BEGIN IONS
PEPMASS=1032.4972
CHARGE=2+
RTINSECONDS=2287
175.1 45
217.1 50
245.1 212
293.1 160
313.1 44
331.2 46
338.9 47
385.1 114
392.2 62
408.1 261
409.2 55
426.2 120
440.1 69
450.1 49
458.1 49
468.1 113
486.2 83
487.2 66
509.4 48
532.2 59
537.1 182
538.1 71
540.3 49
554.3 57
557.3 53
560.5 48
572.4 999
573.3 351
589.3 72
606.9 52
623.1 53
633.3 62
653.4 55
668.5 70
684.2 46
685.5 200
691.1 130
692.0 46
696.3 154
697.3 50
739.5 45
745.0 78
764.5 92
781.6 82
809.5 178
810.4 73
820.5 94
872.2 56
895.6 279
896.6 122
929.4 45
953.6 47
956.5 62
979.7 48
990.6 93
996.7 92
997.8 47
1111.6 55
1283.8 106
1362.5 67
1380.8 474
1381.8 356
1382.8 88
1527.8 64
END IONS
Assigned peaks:
* 331.2 = y3
* 572.4 = y6
* 685.5 = y7
* 895.6 = y9
* 996.7 = y10
* 1111.6 = y11
* 1283.8 = y13
* 1380.8 = y14
* 691.1 = y14²⁺
* 1527.8 = y15
* 764.5 = y15²⁺
* 245.1 = b2
* 408.1 = b3
* 537.1 = b4
* 684.2 = b5
* 554.3 = y6-H2O
* 668.5 = y7-NH3
* 781.6 = y8-NH3
* 979.7 = y10-NH3
* 217.1 = a2
* 509.4 = a4
* 409.2 = b3 M+1
* 538.1 = b4 M+1
* 573.3 = y6 M+1
* 896.6 = y9 M+1
* 997.8 = y10 M+1
* 1381.8 = y14 M+1
Candidate: DEYEFPGDDTPIIPGSALK
Confidence: 99%
Other possibilities: none found
Molecular formula: C93H138N20O33
Calculated mass: 2062.9735 Da
Cleavages seen: 11 of 18
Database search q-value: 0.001
Precursor neutral mass: 2062.980 Da
Specificity: one end was not made by the enzyme
Stretches of unproven order: D1-E2, G7-D8, P11-I12, P14-S16, A17-K19

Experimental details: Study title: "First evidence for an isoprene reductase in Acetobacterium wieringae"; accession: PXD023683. The sample: organism: enrichment culture (Acetobacterium wieringae and Comamonas sp.); material: cells; medium: H2/bicarbonate minimal medium; treatment: no isoprene; time: 10 days. For digestion, trypsin was used. MS2 spectra: HCD, acquired on Orbitrap Fusion Lumos. Low-resolution MS/MS; allow 0.5 m/z on fragment masses.